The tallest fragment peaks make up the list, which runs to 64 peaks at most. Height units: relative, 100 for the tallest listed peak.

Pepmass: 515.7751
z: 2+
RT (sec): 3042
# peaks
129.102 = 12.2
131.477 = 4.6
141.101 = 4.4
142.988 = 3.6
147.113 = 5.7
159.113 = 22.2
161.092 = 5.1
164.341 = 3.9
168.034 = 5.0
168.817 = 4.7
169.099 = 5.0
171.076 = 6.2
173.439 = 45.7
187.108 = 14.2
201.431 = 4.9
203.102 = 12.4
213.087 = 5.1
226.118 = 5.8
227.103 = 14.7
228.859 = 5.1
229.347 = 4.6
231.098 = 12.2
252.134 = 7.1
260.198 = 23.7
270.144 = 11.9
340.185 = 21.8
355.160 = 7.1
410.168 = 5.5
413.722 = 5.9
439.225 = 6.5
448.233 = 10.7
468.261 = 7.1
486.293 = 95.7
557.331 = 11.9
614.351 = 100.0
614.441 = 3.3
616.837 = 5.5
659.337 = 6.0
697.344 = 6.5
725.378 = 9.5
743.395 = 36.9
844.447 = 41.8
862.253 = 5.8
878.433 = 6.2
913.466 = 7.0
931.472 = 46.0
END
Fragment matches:
- y1+ +K, 147.113
- y2+ +L, 260.198
- y4+ +PE, 486.293
- y5+ +A, 557.331
- y6+ +G, 614.351
- y7+ +E, 743.395
- y8+ +T, 844.447
- y9+ +S, 931.472
- b2+ +VS, 187.108
- y1-H2O+, 129.102
- y7-H2O+, 725.378
- y8-H2O++, 413.722
- y9-H2O+, 913.466
- b2-H2O+, 169.099
- b3-H2O+, 270.144
- a2+, 159.113
- internal-TE-CO, 203.102
- internal-TE-H2O, 213.087
- internal-GAP, 226.118
- internal-PE, 227.103
- internal-TE, 231.098
- internal-PEL, 340.185
- internal-EGAP, 355.160
Top hit: VSTEGAPELK
Certainty: almost certain, 99%
Other contenders: none
Chemical formula: C44H75N11O17
Monoisotopic mass: 1029.5342 Da
Matched intensity: 76%
Bonds covered: 8 of 9
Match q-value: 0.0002
Protein: Tubulin polyglutamylase TTLL5 (Ttll5, Q8CHB8)
Protein positions: 531-540
Species: Mus musculus
Order not fixed by the main ion series: P7-E8

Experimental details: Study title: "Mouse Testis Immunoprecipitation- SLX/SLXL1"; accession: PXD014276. Taxon: Mus musculus. The sample: material: testis lysate; treatment: SLX/SLXL1 antibody immunoprecipitation. Proteolysis: trypsin. Fragmented by HCD.